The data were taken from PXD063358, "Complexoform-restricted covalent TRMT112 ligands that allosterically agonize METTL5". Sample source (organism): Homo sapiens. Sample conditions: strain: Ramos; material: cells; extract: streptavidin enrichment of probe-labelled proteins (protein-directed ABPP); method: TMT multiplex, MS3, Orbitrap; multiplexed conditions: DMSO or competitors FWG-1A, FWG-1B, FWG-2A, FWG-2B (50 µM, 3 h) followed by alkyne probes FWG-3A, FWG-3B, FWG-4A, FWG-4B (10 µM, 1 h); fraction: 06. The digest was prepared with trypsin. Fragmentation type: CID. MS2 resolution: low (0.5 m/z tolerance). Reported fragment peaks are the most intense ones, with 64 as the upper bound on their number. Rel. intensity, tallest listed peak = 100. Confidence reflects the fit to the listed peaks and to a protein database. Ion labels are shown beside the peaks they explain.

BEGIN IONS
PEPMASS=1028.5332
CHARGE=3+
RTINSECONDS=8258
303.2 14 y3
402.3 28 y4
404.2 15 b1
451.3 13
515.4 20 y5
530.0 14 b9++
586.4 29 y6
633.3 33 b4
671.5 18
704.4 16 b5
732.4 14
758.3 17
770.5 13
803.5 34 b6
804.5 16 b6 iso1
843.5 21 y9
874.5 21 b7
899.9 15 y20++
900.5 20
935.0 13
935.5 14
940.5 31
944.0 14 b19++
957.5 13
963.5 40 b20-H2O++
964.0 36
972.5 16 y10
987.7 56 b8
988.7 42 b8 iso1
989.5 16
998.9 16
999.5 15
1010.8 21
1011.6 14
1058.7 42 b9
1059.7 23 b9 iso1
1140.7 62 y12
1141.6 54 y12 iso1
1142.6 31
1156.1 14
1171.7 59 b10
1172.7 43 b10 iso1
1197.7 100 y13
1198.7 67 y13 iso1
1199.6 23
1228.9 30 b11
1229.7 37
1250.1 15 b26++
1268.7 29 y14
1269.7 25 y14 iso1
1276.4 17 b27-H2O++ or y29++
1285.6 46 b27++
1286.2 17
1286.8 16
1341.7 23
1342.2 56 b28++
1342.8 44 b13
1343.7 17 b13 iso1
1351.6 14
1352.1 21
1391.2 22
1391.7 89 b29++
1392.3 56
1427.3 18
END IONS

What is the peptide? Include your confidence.
[+304.2071]-VAGTAVALALGGGGDGDEAGPAEDAAALVAGR [firm]

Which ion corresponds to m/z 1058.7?
The signal at m/z 1058.7 corresponds to b9, namely the first 9 residues (VAGTAVALA), charge 1+.

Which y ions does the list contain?
y3, y4, y5, y6, y9, y10, y12, y13, y14 and y20.

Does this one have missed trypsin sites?
None present.

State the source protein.
tRNA (guanosine(18)-2'-O)-methyltransferase TARBP1 (TARBP1, Q13395), residues 163 to 194.